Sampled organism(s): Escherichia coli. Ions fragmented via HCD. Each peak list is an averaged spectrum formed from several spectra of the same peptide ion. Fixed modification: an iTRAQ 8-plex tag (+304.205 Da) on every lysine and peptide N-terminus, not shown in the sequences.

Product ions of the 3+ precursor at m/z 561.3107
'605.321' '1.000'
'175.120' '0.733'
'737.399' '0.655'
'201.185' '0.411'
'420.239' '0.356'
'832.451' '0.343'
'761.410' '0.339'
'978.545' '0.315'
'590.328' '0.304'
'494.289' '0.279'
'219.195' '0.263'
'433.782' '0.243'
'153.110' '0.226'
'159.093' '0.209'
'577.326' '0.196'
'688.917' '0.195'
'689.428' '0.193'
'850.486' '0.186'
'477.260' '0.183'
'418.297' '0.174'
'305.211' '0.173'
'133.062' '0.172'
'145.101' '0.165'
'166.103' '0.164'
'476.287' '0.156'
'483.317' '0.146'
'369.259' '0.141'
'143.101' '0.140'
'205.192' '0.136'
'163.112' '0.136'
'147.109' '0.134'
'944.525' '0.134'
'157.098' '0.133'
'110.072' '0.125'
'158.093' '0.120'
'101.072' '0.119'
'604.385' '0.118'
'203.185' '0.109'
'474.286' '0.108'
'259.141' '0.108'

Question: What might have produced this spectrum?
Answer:
1. DGQVGAIFNTVTR [99%]

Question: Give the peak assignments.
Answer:
- y1, 175.120
- y4, 476.287
- y5, 590.328
- y6, 737.399
- y7, 850.486
- y9, 978.545
- b1, 420.239
- b2, 477.260
- b3, 605.321
- b5, 761.410
- b6, 832.451
- y1-NH3, 158.093
- y2-NH3, 259.141
- a3, 577.326
- VG internal, 157.098
- imm. Q, 101.072
- tag ion, 305.211

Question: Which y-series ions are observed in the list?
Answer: y1, y4, y5, y6, y7 and y9.